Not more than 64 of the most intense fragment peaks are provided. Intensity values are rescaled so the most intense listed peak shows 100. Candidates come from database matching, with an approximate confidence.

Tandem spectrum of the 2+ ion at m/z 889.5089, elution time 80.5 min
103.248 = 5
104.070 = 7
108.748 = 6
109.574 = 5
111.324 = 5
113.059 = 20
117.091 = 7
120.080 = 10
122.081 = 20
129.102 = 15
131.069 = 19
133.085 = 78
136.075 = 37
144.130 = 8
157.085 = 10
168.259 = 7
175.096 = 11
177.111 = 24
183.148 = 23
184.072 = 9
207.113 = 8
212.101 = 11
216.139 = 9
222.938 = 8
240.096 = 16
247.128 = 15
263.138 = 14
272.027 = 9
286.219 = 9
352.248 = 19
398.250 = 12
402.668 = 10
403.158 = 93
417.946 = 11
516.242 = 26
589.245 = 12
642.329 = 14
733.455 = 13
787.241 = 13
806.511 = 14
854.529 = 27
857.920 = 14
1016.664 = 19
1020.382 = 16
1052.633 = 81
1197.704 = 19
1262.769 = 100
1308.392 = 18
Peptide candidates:
- [-17.0265]-QQYLPLPTPKVIGIDL - 90%
Modifications: cyclisation to pyroglutamate on the N-terminus
Calculated mass: 1777.0026 Da
Species: Bos taurus
Neutral mass: 1777.003 Da
Stretches of unproven order: Q1-Q2, P5-L6, P7-T8, P9-I14, D15-L16
Peaks accounted for:
imm Y: 136.08
a2: 212.10
b2: 240.10
y2: 247.13
b3: 403.16
b4: 516.24
y8: 854.53
y10: 1052.63
y12: 1262.77

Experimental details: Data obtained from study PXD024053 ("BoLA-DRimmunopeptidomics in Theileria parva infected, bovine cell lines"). Material from Bos taurus was analysed. No digest: the peptides were measured without adding a protease.